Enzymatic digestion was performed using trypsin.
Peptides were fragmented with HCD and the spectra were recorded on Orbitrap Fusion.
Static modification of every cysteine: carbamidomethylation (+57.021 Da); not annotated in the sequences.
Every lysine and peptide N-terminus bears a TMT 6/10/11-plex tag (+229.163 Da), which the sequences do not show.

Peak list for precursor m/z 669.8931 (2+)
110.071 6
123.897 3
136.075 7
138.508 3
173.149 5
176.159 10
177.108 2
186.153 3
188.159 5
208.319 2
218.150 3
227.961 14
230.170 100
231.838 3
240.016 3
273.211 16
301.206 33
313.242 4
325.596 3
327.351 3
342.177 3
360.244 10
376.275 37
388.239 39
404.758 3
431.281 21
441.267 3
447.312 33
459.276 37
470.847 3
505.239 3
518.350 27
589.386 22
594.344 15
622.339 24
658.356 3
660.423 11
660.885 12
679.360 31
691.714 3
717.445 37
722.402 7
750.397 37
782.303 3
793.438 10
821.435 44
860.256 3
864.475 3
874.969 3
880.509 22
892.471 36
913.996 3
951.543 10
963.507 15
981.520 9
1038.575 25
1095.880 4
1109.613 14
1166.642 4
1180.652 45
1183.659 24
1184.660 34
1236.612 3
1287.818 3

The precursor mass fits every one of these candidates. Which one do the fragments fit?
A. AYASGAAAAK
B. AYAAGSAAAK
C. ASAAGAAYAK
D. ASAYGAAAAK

D
Matched b and y ions by option: 14 for A, 10 for B, 10 for C and 18 for D.

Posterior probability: 0.99
Fragment ions: imm Y 136.075; tag ion 230.170; a1 273.211; b1 301.206; a2 360.244; y1 376.275; b2 388.239; a3 431.281; b3-H2O 441.267; y2 447.312; b3 459.276; y3 518.350; y4 589.386; a4 594.344; b4 622.339; y5 660.423; prec-H2O 2+ 660.885; b5 679.360; y6 717.445; a6 722.402; b6 750.397; a7 793.438; b7 821.435; a8 864.475; y7 880.509; b8 892.471; y8 951.543; b9 963.507; y9 1038.575